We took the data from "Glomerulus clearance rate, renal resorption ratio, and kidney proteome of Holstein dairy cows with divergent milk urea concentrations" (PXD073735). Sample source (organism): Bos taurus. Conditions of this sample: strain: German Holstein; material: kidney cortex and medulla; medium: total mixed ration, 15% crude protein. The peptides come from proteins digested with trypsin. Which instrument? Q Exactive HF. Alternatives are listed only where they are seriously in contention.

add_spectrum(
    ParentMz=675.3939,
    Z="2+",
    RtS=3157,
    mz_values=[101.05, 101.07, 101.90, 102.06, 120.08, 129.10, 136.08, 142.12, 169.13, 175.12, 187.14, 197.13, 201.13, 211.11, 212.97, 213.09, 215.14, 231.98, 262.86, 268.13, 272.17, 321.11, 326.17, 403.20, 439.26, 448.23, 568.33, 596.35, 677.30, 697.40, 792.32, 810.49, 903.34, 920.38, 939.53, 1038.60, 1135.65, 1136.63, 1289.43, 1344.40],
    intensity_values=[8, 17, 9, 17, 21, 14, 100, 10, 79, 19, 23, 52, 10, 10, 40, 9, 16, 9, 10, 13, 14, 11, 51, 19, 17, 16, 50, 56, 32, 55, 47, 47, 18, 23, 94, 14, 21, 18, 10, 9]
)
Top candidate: ITPVEITPNIPR - very high
PTMs: none
Chemical formula: C61H104N16O18
Cleavages seen: 8 of 11
Protein: Peroxisomal ATPase PEX1 (PEX1, E1BPU3)
Order not shown by the fragments: I1-T2, P8-I10
Annotated peaks: 175.12 = y1, 272.17 = y2, 596.35 = y5, 697.40 = y6, 810.49 = y7, 939.53 = y8, 1038.60 = y9, 1135.65 = y10, 568.33 = y10^2+, 215.14 = b2, 197.13 = b2-H2O, 187.14 = a2, 326.17 = int. PVE, 439.26 = int. PVEI, 102.06 = Imm-E